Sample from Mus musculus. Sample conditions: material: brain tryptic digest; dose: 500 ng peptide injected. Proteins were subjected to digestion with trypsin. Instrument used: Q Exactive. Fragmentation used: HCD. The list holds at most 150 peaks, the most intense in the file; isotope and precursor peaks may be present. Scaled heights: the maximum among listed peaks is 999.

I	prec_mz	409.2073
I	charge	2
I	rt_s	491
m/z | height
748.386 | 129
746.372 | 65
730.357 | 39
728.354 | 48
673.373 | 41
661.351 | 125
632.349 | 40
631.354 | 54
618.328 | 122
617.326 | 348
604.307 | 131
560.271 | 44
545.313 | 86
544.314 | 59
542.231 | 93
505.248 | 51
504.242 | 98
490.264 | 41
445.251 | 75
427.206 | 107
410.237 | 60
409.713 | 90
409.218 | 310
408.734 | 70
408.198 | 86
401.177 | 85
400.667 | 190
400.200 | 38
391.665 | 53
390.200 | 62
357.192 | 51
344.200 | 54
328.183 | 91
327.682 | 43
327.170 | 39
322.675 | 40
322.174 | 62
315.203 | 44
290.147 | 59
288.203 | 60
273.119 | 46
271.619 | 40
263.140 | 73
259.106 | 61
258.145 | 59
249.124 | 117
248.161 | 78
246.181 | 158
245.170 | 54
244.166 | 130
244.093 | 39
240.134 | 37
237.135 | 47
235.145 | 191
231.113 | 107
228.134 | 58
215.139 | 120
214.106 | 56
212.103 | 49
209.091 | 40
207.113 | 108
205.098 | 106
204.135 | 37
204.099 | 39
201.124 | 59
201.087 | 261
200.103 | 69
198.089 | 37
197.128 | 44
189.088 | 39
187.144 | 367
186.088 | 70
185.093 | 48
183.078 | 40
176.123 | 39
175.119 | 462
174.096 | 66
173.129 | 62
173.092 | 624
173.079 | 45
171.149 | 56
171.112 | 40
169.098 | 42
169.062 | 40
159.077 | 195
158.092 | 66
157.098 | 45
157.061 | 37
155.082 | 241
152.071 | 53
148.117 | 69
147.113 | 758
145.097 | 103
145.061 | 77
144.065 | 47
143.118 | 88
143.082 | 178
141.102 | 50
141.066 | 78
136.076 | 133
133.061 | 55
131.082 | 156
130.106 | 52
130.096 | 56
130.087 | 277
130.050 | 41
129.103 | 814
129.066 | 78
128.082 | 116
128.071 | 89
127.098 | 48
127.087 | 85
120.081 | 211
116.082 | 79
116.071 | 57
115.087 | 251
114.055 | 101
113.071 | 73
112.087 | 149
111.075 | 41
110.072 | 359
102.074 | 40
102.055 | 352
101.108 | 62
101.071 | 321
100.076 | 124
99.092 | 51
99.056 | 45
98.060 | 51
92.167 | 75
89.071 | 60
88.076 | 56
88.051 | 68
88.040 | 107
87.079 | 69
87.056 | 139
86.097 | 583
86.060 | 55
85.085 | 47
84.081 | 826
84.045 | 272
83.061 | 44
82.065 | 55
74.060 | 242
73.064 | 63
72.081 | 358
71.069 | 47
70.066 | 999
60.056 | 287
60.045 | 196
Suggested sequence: AELNNEK (confidence 0.98)
Modified residues: none
Formula: C33H56N10O14
Calculated monoisotopic mass: 816.3977 Da
Intensity explained: 32%
Stretches of unproven order: N5-E6
Interpreted peaks: 84.05 is imm(E-H2O) | 84.08 is imm(K-NH3) | 85.09 is imm(K-NH3) isotope | 86.10 is imm(L/I) | 87.06 is imm(N) | 101.11 is imm(K) | 102.06 is imm(E) | 129.10 is y1-H2O | 130.09 is y1-NH3 | 147.11 is y1 | 148.12 is y1 isotope | 173.09 is a2 | 174.10 is a2 isotope | 183.08 is b2-H2O | 201.09 is b2 | 258.15 is y2-H2O | 390.20 is y3 | 400.20 is precursor-H2O 2+ | 504.24 is y4 | 505.25 is y4 isotope | 617.33 is y5 | 618.33 is y5 isotope | 728.35 is y6-H2O | 746.37 is y6